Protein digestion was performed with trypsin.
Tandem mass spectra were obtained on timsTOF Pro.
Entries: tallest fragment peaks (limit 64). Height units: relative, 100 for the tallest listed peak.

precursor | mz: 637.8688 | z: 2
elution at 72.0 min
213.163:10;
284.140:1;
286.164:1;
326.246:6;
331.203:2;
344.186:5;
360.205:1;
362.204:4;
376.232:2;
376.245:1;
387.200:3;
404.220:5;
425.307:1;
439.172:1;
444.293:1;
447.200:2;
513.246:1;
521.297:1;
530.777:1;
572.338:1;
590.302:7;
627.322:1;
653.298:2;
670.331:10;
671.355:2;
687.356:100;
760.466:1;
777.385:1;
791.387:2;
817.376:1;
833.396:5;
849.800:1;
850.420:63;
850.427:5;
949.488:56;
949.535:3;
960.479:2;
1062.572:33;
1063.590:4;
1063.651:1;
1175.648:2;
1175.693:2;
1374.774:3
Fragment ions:
213.163  b2
284.140  internal PW
326.246  b3
344.186  y5^2
387.200  y3-17
404.220  y3
425.307  b4
447.200  internal YPW
513.246  internal PWTQ
590.302  y4
670.331  y5-17
687.356  y5
833.396  y6-17
850.420  y6
949.488  y7
1062.572  y8
1175.648  y9
Peptide call: VLIVYPWTQR (confidence 99%)
Bonds covered: 7 of 9
Residues whose order the peaks leave open: T8-R10